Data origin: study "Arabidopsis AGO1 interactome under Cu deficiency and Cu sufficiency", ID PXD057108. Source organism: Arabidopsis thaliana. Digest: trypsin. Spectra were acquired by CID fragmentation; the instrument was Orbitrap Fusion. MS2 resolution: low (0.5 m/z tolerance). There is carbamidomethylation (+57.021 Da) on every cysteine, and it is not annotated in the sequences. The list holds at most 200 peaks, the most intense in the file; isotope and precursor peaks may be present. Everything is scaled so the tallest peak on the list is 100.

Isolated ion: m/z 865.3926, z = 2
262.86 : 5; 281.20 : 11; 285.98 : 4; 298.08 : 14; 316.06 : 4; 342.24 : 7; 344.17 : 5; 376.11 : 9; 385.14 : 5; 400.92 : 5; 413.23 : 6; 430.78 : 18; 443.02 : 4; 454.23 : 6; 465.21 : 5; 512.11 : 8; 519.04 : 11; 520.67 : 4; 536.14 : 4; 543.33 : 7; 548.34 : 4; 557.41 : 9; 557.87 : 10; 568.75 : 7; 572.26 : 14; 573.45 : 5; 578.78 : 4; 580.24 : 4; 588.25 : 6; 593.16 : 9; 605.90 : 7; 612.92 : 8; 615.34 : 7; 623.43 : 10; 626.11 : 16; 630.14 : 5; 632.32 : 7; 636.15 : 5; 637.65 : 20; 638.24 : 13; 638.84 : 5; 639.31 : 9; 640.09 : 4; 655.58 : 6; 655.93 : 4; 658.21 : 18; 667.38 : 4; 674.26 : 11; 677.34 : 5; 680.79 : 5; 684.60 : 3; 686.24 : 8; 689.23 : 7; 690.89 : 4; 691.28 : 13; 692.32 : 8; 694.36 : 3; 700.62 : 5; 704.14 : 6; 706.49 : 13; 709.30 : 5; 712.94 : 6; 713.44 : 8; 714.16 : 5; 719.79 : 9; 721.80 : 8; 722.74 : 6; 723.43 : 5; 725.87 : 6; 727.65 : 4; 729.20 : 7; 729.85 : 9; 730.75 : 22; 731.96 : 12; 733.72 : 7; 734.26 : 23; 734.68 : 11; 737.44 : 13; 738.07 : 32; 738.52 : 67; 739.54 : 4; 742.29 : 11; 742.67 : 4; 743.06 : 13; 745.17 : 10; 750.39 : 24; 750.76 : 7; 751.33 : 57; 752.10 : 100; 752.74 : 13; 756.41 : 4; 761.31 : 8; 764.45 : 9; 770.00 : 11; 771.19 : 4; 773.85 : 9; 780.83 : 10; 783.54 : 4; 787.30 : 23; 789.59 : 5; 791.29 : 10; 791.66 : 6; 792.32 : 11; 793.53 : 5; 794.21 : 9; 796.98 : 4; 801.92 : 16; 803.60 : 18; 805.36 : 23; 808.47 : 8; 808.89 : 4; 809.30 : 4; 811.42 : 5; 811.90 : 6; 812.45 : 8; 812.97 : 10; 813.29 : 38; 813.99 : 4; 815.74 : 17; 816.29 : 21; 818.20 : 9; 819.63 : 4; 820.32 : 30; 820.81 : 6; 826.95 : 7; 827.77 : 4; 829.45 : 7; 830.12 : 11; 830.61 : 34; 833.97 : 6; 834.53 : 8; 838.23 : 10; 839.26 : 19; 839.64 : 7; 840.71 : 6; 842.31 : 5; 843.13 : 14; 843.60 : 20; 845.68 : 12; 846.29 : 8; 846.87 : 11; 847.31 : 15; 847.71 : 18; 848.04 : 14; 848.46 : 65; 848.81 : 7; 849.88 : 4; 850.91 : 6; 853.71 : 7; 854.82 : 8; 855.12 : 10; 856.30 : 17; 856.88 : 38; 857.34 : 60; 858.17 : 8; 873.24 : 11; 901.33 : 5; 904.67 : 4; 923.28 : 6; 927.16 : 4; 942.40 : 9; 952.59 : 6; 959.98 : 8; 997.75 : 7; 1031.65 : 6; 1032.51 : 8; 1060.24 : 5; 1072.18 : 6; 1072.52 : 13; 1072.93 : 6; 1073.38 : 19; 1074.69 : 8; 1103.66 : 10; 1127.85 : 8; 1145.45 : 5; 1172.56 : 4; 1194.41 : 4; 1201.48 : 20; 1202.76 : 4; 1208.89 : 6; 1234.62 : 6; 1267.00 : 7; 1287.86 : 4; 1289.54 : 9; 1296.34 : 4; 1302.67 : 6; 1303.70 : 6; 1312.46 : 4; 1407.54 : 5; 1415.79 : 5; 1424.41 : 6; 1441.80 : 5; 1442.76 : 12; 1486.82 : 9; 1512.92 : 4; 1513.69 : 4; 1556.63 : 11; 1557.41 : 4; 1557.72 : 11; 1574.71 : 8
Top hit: SRALTEMNGAYCSNR
Confidence: 0.90
Modified residues: only the fixed ones
Elemental formula: C68H112N24O25S2
Calculated mass: 1728.7672 Da
Share of listed intensity explained: 8%
Bonds covered: 5 of 14
Measured neutral mass: 1728.771 Da
Annotation:
857.34 → precursor-NH3++
1201.48 → y10
658.21 → b6
856.30 → precursor-H2O++
298.08 → b3-NH3
1072.52 → y9
376.11 → y3
942.40 → b9-H2O
1486.82 → y13
1194.41 → b11
536.14 → y4